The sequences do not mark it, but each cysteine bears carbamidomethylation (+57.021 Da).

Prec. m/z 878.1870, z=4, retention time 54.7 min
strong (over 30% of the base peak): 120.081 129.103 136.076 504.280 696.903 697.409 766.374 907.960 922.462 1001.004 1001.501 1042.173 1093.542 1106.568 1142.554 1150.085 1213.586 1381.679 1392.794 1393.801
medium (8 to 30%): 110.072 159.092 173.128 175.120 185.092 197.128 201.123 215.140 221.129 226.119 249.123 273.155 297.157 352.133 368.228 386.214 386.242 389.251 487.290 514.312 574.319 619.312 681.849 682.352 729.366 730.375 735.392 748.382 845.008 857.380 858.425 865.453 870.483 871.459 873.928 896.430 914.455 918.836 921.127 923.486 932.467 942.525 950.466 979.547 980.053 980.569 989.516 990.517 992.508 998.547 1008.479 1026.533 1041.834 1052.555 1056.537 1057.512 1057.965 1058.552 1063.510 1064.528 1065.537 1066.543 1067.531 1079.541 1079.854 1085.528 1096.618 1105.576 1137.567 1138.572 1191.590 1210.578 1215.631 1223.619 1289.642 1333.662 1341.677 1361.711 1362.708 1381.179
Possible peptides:
* SGKLTSSSPSMFIGQWVMDKKAGYGVFDDITR as its M+1 isotope (90%)
Modifications: none
Molecular formula: C156H242N40O48S2
Calculated mass: 3507.7167 Da
Matched intensity: 51%
Source protein: Alsin (ALS2, Q96Q42)
Position in protein: 1140-1171
Protein's organism: Homo sapiens
Order taken from the database: S1-K3, P9-S10, G14-Q15, M18-D19, I30-T31
Matched peaks: 120.081: immonium F; 136.076: immonium Y; 159.092: immonium W; 175.120: y1+; 185.092: int(SP); 197.128: int(LT-H2O); 215.140: int(LT); 273.155: b3+; 368.228: b4-H2O+; 386.242: b4+; 389.251: y3+; 487.290: b5+; 504.280: y4+; 574.319: b6+; 619.312: y5+; 681.849: b14-H2O++; 682.352: b14-H2O++ isotope; 729.366: y19+++; 730.375: b8-H2O+; 735.392: y13++; 748.382: b8+; 766.374: y6+; 858.425: y15++; 865.453: y7+; 907.960: y16++; 914.455: b10-H2O+; 921.127: y24+++; 922.462: y8+; 932.467: b10+; 1001.004: y17++; 1001.501: y17++ isotope; 1041.834: y28+++; 1042.173: y28+++ isotope; 1063.510: b11+; 1067.531: y9-H2O+; 1079.541: y29+++; 1085.528: y9+; 1093.542: y19++; 1142.554: y10+; 1150.085: y20++; 1210.578: b12+; 1213.586: y11+; 1223.619: y21++; 1341.677: y12+; 1381.179: y24++; 1381.679: y24++ isotope

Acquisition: This sample is of Homo sapiens origin. The protease used was trypsin. The data were collected using HCD fragmentation.